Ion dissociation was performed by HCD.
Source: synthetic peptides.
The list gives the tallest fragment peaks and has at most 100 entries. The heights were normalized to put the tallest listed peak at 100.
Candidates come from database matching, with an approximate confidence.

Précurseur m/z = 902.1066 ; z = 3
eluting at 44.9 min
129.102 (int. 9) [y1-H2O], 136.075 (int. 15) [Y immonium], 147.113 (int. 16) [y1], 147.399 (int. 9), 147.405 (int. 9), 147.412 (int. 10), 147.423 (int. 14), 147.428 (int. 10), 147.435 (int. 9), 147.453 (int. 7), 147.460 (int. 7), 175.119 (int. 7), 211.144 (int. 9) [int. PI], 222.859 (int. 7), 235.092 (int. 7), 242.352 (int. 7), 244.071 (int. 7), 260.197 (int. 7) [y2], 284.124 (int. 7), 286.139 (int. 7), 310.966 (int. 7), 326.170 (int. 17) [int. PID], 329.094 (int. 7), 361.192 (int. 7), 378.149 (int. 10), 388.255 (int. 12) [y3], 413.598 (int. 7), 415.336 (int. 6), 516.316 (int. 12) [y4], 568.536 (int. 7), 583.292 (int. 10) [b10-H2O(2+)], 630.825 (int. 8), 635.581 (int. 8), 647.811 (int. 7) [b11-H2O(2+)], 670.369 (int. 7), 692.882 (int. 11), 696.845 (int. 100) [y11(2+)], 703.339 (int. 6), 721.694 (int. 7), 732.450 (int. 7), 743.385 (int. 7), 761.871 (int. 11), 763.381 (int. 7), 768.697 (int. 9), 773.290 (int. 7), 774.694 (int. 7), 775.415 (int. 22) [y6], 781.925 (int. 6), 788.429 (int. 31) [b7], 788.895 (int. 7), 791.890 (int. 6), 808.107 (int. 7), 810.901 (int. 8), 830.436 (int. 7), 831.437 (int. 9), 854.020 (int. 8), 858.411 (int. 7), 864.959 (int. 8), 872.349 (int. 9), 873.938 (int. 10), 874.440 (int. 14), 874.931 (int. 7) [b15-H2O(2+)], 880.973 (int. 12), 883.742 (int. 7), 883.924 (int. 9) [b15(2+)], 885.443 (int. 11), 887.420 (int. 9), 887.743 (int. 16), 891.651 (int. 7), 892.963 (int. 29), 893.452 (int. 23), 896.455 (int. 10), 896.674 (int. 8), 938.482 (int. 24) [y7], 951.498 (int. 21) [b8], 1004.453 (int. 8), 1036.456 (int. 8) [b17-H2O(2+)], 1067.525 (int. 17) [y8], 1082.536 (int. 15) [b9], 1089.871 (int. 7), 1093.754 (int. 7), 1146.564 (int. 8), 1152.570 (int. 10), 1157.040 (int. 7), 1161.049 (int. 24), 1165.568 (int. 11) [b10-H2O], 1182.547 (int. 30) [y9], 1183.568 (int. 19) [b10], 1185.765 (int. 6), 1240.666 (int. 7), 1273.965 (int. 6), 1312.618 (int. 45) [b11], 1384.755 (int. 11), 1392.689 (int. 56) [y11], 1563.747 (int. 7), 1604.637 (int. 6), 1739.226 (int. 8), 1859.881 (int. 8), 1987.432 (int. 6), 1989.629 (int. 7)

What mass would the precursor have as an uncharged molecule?
2703.298 Da, the result of (m/z minus 1.00728) times 3.

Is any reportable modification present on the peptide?
Yes, it carries carbamidomethylation on C17.

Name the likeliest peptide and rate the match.
KQGFEVVYMTEPIDEYC(+57.02)VQQLK (very high)

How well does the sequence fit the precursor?
m/z calculated: 902.1048. Resulting error: +2.0 ppm.